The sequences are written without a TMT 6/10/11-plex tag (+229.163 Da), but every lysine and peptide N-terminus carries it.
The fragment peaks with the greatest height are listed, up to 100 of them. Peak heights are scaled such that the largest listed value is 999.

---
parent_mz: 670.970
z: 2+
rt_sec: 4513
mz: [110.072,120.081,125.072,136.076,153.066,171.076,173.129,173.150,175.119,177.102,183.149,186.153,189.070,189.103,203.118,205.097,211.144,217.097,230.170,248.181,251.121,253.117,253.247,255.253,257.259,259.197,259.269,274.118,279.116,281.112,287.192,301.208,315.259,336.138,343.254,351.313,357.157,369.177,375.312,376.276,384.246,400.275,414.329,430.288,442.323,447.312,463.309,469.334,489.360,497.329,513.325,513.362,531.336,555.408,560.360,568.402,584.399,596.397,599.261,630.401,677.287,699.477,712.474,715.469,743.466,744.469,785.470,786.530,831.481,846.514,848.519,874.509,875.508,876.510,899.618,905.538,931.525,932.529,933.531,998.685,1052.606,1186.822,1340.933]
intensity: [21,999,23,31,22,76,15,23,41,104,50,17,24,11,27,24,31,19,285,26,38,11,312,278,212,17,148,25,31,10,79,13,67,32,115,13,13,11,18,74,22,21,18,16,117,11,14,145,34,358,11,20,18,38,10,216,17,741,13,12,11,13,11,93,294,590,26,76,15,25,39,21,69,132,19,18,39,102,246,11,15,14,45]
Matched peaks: 376.276 = y1, 489.360 = y2, 786.530 = y5, 899.618 = y6, 998.685 = y7, 343.254 = b1, 442.323 = b2, 555.408 = b3, 315.259 = a1, 414.329 = a2, 1340.933 = parent, 230.170 = tag ion
ID: LVLPSLLK (prob. 0.90)
Elemental formula: C59[13C]8H119N11[15N]2O14
Monoisotopic mass: 1339.9209 Da
Explained intensity: 13%
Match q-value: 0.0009
Protein: TOG domain-containing protein (KIW84_030259, A0A9D5AZ25)
Observed mass: 1339.925 Da
Order taken from the database: P4-L6

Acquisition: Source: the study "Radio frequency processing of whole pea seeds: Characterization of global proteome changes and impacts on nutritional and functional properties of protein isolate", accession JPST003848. The sample under study is from Lathyrus oleraceus subsp. oleraceus. Sample conditions: material: seed protein isolate. Proteins were proteolysed with trypsin. MS used: Q Exactive.